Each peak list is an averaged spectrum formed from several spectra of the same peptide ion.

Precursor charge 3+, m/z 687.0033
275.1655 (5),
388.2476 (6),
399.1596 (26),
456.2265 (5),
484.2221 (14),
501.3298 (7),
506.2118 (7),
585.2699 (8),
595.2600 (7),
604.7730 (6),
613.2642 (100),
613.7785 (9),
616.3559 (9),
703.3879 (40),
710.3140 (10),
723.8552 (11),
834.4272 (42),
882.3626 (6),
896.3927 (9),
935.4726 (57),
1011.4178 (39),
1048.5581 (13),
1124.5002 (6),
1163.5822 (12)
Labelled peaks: y3 (275.1655); y4 (388.2476); y5 (501.3298); y6 (616.3559); y7 (703.3879); y8 (834.4272); y9 (935.4726); y10 (1048.5581); y11 (1163.5822); y13^2+ (723.8552); b5 (484.2221); b6 (613.2642); b7 (710.3140); b8 (896.3927); b9 (1011.4178); b9^2+ (506.2118); b10 (1124.5002); a5 (456.2265); a6 (585.2699); int(PWD) (399.1596)
Candidate peptides:
1. HAAGFEPWDITMSDLLAGK: 99%
Modifications: none | Formula: C93H139N23O28S | Explained intensity: 94% | Cleavages seen: 12 of 18 | Order not shown by the fragments: H1-F5, A17-K19

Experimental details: The sample derives from Zea mays. Fragmentation | CID.